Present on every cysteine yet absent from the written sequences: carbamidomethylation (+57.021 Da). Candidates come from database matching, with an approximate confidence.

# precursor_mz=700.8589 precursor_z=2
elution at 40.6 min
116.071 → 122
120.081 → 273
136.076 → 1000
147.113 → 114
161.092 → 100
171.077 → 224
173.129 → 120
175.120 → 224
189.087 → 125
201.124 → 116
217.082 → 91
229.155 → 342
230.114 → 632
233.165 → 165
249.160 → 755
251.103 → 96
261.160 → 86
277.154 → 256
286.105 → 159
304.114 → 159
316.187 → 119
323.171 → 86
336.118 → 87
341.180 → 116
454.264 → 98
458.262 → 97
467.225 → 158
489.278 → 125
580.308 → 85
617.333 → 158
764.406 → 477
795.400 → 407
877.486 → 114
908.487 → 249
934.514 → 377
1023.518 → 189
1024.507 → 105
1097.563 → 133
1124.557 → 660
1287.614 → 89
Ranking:
- LYTDLSQIYER, confident
Chemical formula: C63H97N15O21; Calculated mass: 1399.6983 Da; Explained intensity: 51%; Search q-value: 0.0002; Neutral mass: 1399.703 Da; Order taken from the database: S6-Q7
Peaks accounted for:
136.076 immonium Y
173.129 LS-CO internal
175.120 y1
189.087 TD-CO internal
201.124 LS internal
217.082 TD internal
249.160 a2
277.154 b2
467.225 y3
580.308 y4
795.400 y6
908.487 y7
1023.518 y8
1097.563 b9
1124.557 y9
1287.614 y10

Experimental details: The protease here was trypsin. Precursors were fragmented using HCD; instrument: Q Exactive HF.